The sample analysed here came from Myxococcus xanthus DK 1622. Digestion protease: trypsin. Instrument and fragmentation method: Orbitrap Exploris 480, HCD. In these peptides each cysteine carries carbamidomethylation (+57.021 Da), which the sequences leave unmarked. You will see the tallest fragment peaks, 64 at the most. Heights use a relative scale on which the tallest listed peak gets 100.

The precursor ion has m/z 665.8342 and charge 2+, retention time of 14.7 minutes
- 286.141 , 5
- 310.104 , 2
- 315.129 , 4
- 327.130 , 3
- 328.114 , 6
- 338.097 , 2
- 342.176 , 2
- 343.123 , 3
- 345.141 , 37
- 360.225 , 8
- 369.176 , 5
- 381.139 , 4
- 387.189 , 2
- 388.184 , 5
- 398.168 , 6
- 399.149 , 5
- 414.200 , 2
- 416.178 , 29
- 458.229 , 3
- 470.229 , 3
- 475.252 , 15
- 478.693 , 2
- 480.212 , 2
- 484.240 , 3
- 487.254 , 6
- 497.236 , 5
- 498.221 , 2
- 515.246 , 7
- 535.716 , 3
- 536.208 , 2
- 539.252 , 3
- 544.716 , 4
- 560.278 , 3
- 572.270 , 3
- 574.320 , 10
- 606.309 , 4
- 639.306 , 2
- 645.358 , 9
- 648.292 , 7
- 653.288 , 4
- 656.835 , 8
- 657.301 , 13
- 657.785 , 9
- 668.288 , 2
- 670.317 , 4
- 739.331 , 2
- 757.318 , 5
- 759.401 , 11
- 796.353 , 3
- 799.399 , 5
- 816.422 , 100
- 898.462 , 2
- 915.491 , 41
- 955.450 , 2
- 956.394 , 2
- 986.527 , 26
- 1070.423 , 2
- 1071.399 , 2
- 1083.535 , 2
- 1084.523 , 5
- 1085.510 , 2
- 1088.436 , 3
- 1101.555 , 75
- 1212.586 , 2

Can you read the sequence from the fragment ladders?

Neutral mass 1329.654 Da (precursor m/z 665.8342, 2+).

Here is the y series, read from the C-terminus and starting from water plus a proton (19.018):
y ion 360.225: +341.207 = an unread stretch
y ion 475.252: +115.027 = D
y ion 574.320: +99.068 = V
y ion 645.358: +71.038 = A
y ion 759.401: +114.043 = N
y ion 816.422: +57.021 = G
y ion 915.491: +99.069 = V
y ion 986.527: +71.036 = A
y ion 1101.555: +115.028 = D
Remaining mass between the last y ion and MH+: 229.11 = a gap that could be Q + T

b ions: N-terminus first, starting mass one proton (1.007):
b ion 345.141: +344.134 = an unread stretch
b ion 416.178: +71.037 = A
b ion 515.246: +99.068 = V
b ion 572.270: +57.024 = G

So far the sequence reads <gap 229.11>DAVGNAVD<gap 341.207>, with masses in place of the unread parts.

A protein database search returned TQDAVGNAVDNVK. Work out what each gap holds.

The gap of 229.11 is TQ, calculated 229.106.
The gap of 341.207 is NVK, calculated 341.206.
Calculated mass 1329.652 Da; observed 1329.654 Da.

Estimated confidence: confident, 99%
Ion assignments: {"int DAV": 286.141, "int QDA": 315.129, "b3-H2O": 327.130, "b3-NH3": 328.114, "int AVGN": 342.176, "b3": 345.141, "y3": 360.225, "a4": 388.184, "b4-H2O": 398.168, "b4-NH3": 399.149, "int QDAV": 414.200, "b4": 416.178, "y4-NH3": 458.229, "y4": 475.252, "a5": 487.254, "b5-H2O": 497.236, "b5-NH3": 498.221, "b5": 515.246, "b6": 572.270, "y5": 574.320, "y12-H2O^2": 606.309, "y6": 645.358, "prec-H2O^2": 656.835, "b8-H2O": 739.331, "y7": 759.401, "y8-NH3": 799.399, "y8": 816.422, "y9-NH3": 898.462, "y9": 915.491, "y10": 986.527, "y11-H2O": 1083.535, "y11-NH3": 1084.523, "y11": 1101.555, "y12-NH3": 1212.586}